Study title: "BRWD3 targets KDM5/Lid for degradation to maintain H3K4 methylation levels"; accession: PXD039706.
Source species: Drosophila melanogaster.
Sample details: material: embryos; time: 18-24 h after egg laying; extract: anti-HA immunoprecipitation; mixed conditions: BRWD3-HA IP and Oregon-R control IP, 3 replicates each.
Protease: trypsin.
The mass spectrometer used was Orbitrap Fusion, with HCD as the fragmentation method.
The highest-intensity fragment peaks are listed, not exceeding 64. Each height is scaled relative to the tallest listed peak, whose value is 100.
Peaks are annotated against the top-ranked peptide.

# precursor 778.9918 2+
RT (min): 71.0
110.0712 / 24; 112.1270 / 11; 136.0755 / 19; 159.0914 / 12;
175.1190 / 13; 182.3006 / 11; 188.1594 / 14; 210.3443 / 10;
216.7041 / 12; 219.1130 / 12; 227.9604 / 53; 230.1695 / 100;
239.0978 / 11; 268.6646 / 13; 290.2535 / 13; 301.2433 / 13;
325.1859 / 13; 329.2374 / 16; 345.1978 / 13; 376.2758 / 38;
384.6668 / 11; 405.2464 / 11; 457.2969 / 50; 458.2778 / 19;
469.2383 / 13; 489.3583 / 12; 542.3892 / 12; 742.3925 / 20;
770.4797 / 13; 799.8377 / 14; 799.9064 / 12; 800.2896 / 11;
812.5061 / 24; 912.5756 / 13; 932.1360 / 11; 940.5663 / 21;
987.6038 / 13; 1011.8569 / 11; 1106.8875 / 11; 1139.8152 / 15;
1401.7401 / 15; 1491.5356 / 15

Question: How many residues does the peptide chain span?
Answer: It contains 9 residues.

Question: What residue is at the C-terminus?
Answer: It is lysine (K).

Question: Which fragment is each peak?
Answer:
230.1695  whole tag
301.2433  a1
329.2374  b1
376.2758  y1
457.2969  b2
489.3583  y2
542.3892  a3
770.4797  precursor-NH3^2+
812.5061  b5
912.5756  a6
940.5663  b6
987.6038  y6

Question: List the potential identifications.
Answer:
  (tmt)-VQILEQQLK(tmt) (99%)

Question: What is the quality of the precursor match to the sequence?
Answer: We calculate m/z 778.9924, so the error is -0.8 ppm.